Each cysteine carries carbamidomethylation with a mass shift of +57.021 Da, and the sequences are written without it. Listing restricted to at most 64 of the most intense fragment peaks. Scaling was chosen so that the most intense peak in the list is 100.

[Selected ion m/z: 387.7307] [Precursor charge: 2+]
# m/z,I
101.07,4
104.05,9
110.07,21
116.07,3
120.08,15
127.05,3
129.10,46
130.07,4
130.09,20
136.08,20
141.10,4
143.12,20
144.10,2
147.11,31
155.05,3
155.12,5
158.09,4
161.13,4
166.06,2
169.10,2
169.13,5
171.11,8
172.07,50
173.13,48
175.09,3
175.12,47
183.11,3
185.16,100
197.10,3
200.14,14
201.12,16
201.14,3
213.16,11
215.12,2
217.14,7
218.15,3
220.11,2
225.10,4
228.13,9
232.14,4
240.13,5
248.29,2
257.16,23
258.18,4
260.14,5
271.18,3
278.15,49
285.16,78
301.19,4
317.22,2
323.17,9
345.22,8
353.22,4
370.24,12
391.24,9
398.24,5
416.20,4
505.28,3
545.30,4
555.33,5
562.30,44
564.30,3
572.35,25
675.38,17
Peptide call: VIGNIMK 99%
PTMs: none | Chemical formula: C34H63N9O9S | Theoretical neutral mass: 773.4469 Da | Precursor error: -0.1 ppm | Share of listed intensity explained: 48% | Species: Neurospora crassa | Measured neutral mass: 773.447 Da | Order not shown by the fragments: none
Peak annotations: [(104.05, "imm. M"), (129.10, "y(1)-18"), (130.09, "y(1)-17"), (147.11, "y(1)"), (185.16, "a(2)"), (213.16, "b(2)"), (260.14, "y(2)-18"), (278.15, "y(2)"), (285.16, "IGN internal"), (391.24, "y(3)"), (398.24, "IGNI internal"), (416.20, "GNIM internal"), (505.28, "y(4)"), (562.30, "y(5)"), (675.38, "y(6)")]

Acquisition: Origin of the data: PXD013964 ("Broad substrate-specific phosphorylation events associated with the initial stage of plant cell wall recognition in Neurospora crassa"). Material from Neurospora crassa was analysed. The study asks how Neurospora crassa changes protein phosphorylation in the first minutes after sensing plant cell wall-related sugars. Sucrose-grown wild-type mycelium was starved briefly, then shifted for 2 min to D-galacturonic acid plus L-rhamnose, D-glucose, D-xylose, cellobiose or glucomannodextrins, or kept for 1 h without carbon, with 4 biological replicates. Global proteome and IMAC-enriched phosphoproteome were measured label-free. Conditions of this sample: strain: FGSC 2489; genotype: wild type; medium: Vogel's salts, pre-grown on 2% sucrose; treatment: D-galacturonic acid + L-rhamnose; dose: 1 mM each; time: 2 minute. Digestion enzyme: trypsin. Spectra from Q Exactive.